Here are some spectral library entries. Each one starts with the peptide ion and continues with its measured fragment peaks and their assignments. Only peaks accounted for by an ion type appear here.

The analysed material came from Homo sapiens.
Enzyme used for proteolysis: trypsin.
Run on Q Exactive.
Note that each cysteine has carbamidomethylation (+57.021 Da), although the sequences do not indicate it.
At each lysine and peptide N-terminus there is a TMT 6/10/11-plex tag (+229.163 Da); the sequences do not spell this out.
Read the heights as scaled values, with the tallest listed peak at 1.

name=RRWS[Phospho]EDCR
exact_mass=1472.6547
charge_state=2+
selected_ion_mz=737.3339
112.087, 0.16 R-NH3 immonium
133.042, 0.06 C(cam) immonium
157.108, 0.08 y1-H2O+
158.092, 0.10 y1-NH3+
175.119, 0.26 y1+
230.170, 0.18 whole tag
318.122, 0.14 y2-NH3+
335.149, 1.00 y2+
386.271, 0.10 b1+
450.176, 0.05 y3+
521.274, 0.09 b6-H3PO4++
648.241, 0.07 y5-H3PO4+
797.472, 0.06 b4-H3PO4+
834.318, 0.10 y6-H3PO4+
1041.543, 0.05 b6-H3PO4+
1201.582, 0.06 b7-H3PO4+
Conf.: 0.99

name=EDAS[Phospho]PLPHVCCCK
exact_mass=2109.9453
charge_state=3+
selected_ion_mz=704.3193
110.071, 0.35 H immonium
133.043, 0.13 C(cam) immonium
230.170, 1.00 whole tag
376.275, 0.35 y1+
474.239, 0.41 b2+
536.306, 0.17 y2+
545.275, 0.11 b3+
546.750, 0.10 y6++
614.297, 0.63 b4-H3PO4+
696.335, 0.22 y3+
711.349, 0.24 b5-H3PO4+
824.433, 0.40 b6-H3PO4+
856.365, 0.51 y4+
955.434, 0.32 y5+
Conf.: 0.99

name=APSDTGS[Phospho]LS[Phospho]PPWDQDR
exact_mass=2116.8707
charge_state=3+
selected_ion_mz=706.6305
158.092, 0.11 y1-NH3+
159.091, 0.16 W immonium
175.118, 0.63 y1+
230.169, 0.67 whole tag
256.143, 0.12 int PW-CO
273.211, 0.32 a1+
284.139, 0.09 int PW
301.206, 0.71 b1+
399.165, 0.10 int PWD
418.203, 0.54 y3+
467.279, 0.10 b3-H2O+
485.290, 0.18 b3+
533.229, 0.24 y4+
600.317, 1.00 b4+
701.363, 0.21 b5+
719.308, 0.40 y5+
758.385, 0.25 b6+
816.360, 0.99 y6+
827.406, 0.13 b7-H3PO4+
913.415, 0.18 y7+
Conf.: 0.99